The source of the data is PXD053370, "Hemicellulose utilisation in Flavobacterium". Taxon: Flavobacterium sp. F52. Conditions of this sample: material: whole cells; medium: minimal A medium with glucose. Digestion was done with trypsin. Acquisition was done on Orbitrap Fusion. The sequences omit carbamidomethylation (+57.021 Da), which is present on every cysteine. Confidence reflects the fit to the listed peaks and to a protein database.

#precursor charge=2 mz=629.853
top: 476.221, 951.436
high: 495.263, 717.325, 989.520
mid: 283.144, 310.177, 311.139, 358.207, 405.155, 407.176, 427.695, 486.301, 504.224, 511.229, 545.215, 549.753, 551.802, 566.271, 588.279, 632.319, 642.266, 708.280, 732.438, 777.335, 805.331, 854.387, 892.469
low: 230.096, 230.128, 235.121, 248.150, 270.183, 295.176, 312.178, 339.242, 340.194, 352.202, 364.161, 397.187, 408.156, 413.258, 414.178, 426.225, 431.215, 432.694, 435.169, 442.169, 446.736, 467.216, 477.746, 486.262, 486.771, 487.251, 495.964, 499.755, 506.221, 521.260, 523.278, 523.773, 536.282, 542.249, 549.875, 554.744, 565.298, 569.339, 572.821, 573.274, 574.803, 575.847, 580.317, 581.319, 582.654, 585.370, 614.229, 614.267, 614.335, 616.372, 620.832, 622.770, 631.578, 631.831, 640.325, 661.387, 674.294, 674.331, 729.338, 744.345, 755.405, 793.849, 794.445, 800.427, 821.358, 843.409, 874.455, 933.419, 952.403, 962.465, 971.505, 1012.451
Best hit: VGLPCFVKPNK
Estimated probability: 99%
Formula: C58H95N15O14S
Monoisotopic mass: 1257.6904 Da
Matched intensity: 25%
Cleavages seen: 8 of 10
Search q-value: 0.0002
Order not fixed by the main ion series: P9-K11
Ions assigned: b3 (270.183), y3-H2O (340.194), y3 (358.207), int. PCF (405.155), int. CFV (407.176), y7^2+ (446.736), y4 (486.301), y8^2+ (495.263), int. PCFV (504.224), y9^2+ (551.802), y10^2+ (580.317), y5 (585.370), int. PCFVK (632.319), b6 (674.331), y6 (732.438), y7 (892.469), y8 (989.520)